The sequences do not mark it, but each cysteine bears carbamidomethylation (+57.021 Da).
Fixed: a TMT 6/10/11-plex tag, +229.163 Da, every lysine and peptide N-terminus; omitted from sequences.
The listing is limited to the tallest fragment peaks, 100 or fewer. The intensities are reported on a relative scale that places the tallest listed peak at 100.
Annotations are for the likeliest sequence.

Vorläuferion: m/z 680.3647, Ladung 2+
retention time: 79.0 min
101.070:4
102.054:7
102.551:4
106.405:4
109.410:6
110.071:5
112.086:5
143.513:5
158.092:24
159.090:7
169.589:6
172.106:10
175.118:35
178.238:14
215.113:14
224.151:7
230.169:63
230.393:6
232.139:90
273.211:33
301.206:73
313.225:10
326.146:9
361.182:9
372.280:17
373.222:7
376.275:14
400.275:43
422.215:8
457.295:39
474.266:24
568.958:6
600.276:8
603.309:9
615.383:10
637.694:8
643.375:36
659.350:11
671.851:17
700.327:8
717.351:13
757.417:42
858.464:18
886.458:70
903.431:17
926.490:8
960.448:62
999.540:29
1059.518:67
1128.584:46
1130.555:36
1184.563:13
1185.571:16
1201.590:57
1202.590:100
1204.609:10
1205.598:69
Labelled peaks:
y1 +R 175.118
y2 +G 232.139
y3 +E 361.182
y4 +L 474.266
y5 +E 603.309
y6 +N 717.351
y7 +W 903.431
y8 +G 960.448
y9 +V 1059.518
b1 +A 301.206
b2 +V 400.275
b3 +G 457.295
b4 +W 643.375
b5 +N 757.417
b6 +E 886.458
b7 +L 999.540
b8 +E 1128.584
y1-17 158.092
y2-17 215.113
y6-17 700.327
a1 273.211
a2 372.280
a4 615.383
a6 858.464
prec-17^2 671.851
imm(E) 102.054
imm(R-17) 112.086
imm(W) 159.090
whole tag 230.169
First choice: AVGWNELEGR (confidence 99%)
Share of listed intensity explained: 67%
Measured neutral mass: 1358.715 Da
Residues the ladder does not order: none

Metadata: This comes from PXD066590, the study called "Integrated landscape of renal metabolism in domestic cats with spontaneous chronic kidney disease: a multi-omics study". Source species: Felis catus. Recorded for this sample: material: kidney cortex. Proteolytic enzyme: trypsin. Which instrument? Orbitrap Fusion Lumos.